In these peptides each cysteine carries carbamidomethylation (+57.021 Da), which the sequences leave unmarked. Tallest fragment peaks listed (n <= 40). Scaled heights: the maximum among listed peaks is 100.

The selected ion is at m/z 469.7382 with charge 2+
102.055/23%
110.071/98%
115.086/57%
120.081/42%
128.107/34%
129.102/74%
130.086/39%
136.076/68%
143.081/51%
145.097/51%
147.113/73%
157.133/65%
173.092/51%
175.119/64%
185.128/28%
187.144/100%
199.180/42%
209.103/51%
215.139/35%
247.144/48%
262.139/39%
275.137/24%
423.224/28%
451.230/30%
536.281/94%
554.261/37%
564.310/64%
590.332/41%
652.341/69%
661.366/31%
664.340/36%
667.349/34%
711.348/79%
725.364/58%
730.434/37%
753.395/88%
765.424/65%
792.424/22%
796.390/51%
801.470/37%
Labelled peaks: [(147.113, "y1"), (423.224, "y3"), (554.261, "y4"), (667.349, "y5"), (796.390, "y6"), (143.081, "b2"), (129.102, "y1-18"), (130.086, "y1-17"), (115.086, "a2"), (102.055, "immonium E"), (120.081, "immonium F")]
Peptide matches:
* AAEIMFEK - near certain
PTMs: none | Bonds covered: 5 of 7 | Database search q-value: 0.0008

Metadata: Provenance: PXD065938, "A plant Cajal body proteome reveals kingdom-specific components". Sampled organism(s): Nicotiana benthamiana. The sample: material: leaf nuclear fractions and isolated Cajal bodies; extract: fluorescence-activated sorted nuclei and particles, crosslink reversed; method: label-free, Orbitrap Exploris 480, top20 HCD; pooled peak list. The protein sample was treated with trypsin for digestion. Peaks come from MaxQuant's processed lists, in which most multiply charged fragments are given as 1+.